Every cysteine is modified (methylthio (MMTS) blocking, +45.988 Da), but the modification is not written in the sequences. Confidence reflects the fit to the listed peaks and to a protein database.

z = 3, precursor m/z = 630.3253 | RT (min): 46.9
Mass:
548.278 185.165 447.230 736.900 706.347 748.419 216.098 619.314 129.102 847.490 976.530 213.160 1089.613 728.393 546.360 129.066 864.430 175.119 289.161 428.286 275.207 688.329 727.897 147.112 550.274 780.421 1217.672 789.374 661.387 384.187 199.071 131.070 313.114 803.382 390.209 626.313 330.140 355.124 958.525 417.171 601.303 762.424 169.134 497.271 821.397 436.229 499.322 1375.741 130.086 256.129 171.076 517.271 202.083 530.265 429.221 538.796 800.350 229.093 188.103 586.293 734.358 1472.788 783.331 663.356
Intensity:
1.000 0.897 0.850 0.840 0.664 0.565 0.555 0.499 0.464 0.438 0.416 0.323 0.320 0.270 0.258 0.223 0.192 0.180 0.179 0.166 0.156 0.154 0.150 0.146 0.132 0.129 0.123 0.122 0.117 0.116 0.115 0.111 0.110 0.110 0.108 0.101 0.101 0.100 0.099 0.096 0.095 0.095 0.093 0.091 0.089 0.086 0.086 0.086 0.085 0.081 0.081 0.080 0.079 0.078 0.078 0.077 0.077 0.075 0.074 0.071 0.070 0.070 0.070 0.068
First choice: TNNSPGTQLEVSDGTLKK
Reliability: 0.99
Molecular formula: C78H133N23O31 | Theoretical neutral mass: 1887.9538 Da | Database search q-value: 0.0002 | Protein match: Uncharacterized protein (AXG93_773s1860, A0A176WCI0) | Protein positions: 86-103 | Precursor neutral mass: 1887.954 Da | Residues whose order the peaks leave open: T1-N2, G6-T7, G14-L16
Annotated peaks: y1-H2O = 129.102, y1-NH3 = 130.086, y1 = 147.112, a2 = 188.103, b2-NH3 = 199.071, internal-NS = 202.083, b2 = 216.098, internal-NN = 229.093, internal-PGT = 256.129, y2 = 275.207, b3-NH3 = 313.114, b3 = 330.140, internal-PGTQ = 384.187, b4 = 417.171, internal-PGTQL = 497.271, y5 = 546.360, internal-PGTQLE = 626.313, y6 = 661.387, y14-H2O 2+ = 727.897, y14-NH3 2+ = 728.393, y14 2+ = 736.900, y7 = 748.419, y15 2+ = 780.421, b8-NH3 = 783.331, b8 = 800.350, y8 = 847.490, y9-H2O = 958.525, y9 = 976.530, y10 = 1089.613, y11 = 1217.672, y13 = 1375.741, y14 = 1472.788

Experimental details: The sample analysed here came from Marchantia polymorpha. Cleavage enzyme: trypsin. The peptide ions were fragmented by HCD; the mass spectrometer was Orbitrap Exploris 480.